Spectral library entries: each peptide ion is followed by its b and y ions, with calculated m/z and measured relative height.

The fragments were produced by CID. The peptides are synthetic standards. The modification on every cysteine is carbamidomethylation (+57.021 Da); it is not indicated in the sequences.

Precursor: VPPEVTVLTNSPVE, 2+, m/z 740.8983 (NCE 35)
247.129 2 y2
344.182 26 y3
423.224 5 b4
431.214 19 y4
522.292 14 b5
545.257 21 y5
623.340 13 b6
646.304 70 y6
722.408 60 b7
759.388 57 y7
835.492 100 b8
858.457 11 y8
936.540 28 b9
959.504 14 y9
1050.583 26 b10
1058.573 4 y10
1137.615 38 b11
1234.668 1 b12
1333.736 16 b13

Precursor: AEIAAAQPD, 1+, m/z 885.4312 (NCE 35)
314.171 1 b3
359.156 3 y3
385.208 3 b4
456.245 9 b5
527.282 24 b6
572.267 2 y6
655.341 100 b7
752.394 3 b8

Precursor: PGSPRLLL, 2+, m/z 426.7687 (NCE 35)
132.102 12 y1
155.081 29 b2
242.114 28 b3
245.186 7 y2
248.137 5 b5^2+
304.679 5 b6^2+
306.216 2 y5^2+
339.166 4 b4
349.732 3 y6^2+
361.221 100 b7^2+
495.267 4 b5
514.371 3 y4
608.352 9 b6
611.424 67 y5
698.456 50 y6
721.436 29 b7
755.477 68 y7

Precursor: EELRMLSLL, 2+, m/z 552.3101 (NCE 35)
245.186 31 y2
259.092 5 b2
332.218 41 y3
372.177 4 b3
386.705 1 b6^2+
423.267 3 y7^2+
430.221 10 b7^2+
445.302 10 y4
486.763 100 b8^2+
487.789 5 y8^2+
528.278 12 b4
576.343 8 y5
659.318 6 b5
732.444 13 y6
772.402 79 b6
845.528 14 y7
859.434 49 b7
972.518 36 b8
974.570 1 y8

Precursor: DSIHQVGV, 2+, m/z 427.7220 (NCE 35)
175.108 49 y2
203.066 5 b2
274.176 4 y3
316.150 1 b3
326.692 7 y6^2+
340.672 3 b6^2+
369.182 23 b7^2+
370.208 5 y7^2+
402.235 3 y4
453.209 4 b4
539.294 13 y5
581.268 8 b5
652.378 14 y6
680.336 100 b6
737.358 37 b7